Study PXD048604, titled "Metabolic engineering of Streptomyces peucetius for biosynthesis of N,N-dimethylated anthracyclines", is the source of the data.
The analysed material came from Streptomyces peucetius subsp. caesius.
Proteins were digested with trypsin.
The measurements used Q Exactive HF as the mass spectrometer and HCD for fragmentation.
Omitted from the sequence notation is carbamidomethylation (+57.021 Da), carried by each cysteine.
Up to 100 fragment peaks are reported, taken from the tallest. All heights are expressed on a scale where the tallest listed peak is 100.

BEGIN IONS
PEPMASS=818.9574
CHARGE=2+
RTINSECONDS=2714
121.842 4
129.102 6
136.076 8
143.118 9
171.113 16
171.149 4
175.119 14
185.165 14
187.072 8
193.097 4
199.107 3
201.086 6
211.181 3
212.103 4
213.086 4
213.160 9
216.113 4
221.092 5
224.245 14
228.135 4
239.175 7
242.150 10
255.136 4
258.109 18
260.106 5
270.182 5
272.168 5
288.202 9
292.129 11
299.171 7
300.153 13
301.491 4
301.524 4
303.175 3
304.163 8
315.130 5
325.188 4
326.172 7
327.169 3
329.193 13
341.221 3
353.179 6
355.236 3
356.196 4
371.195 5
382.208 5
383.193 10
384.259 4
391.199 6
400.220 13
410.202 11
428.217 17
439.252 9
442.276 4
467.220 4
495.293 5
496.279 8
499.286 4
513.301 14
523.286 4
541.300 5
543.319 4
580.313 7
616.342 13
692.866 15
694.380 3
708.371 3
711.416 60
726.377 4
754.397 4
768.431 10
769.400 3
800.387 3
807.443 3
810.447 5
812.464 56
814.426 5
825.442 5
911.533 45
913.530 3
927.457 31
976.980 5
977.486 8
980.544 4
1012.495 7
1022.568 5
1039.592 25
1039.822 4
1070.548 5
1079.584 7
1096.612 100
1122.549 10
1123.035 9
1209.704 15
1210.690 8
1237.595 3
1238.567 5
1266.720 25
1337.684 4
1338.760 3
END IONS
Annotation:
- y1, 175.119
- y2, 272.168
- y3, 329.193
- y4, 442.276
- y5, 543.319
- y7, 711.416
- y8, 812.464
- y9, 911.533
- y10, 1039.592
- y11, 1096.612
- y12, 1209.704
- y13, 1266.720
- b2, 171.113
- b3, 300.153
- b4, 371.195
- b5, 428.217
- b6, 541.300
- b8, 726.377
- b9, 825.442
- y7-17, 694.380
- y10-17, 1022.568
- y11-17, 1079.584
- b4-18, 353.179
- b5-18, 410.202
- b6-18, 523.286
- b7-18, 580.313
- b8-18, 708.371
- b9-18, 807.443
- a2, 143.118
- a5, 400.220
- a6, 513.301
- precursor-17(2+), 810.447
- int GE, 187.072
- int TP, 199.107
- int EA, 201.086
- int QV, 228.135
- int AGL, 242.150
- int GEA, 258.109
- int LGQ, 299.171
- int GEAG, 315.130
- int GLGQ, 356.196
ID: LGEAGLGQVTPATLGPR
Confidence: 0.99
Formula: C71H121N21O23
Precursor error: +3.6 ppm
Share of listed intensity explained: 61%
Bond coverage: 14 of 16
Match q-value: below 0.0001
Residues the ladder does not order: L1-G2, P11-A12